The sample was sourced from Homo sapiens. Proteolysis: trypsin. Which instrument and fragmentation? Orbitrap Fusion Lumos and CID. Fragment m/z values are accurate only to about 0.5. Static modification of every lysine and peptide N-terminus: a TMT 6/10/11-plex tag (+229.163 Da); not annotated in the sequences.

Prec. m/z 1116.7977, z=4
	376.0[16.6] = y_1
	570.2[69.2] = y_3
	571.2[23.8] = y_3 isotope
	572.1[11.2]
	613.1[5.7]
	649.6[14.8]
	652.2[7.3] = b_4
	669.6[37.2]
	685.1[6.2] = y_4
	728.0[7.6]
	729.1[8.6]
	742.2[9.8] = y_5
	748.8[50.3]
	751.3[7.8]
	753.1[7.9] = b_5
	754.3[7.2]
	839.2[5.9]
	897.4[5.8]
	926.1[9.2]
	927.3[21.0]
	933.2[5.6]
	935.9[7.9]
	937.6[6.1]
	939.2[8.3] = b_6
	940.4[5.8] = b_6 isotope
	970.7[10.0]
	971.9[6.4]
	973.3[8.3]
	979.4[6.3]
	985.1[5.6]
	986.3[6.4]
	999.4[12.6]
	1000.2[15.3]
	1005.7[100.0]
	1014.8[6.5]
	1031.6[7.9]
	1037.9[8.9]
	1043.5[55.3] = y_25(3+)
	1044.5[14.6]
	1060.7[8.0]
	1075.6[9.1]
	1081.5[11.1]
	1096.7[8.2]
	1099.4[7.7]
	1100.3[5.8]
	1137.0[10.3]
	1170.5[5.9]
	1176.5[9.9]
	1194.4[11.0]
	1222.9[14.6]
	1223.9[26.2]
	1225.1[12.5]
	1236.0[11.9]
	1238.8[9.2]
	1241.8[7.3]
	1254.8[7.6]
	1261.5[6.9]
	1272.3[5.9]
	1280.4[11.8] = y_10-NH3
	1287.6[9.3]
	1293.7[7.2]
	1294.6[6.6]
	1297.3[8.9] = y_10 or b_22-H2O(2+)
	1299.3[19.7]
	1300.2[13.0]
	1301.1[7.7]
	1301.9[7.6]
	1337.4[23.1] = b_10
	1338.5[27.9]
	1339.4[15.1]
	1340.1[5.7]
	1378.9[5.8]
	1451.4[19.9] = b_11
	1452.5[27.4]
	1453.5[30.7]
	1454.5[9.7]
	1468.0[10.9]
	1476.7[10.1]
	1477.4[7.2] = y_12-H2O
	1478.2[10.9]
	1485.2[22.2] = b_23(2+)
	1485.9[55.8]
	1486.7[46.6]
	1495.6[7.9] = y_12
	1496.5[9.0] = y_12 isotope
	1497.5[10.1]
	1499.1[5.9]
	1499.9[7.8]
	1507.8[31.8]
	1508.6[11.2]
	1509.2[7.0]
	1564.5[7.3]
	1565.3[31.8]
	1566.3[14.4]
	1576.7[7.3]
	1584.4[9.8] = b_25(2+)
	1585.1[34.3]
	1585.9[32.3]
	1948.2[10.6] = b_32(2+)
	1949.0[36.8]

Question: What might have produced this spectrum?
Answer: TSSFTWGNNINPNNSSGWDESSKPTPSQGWGDPPK, confident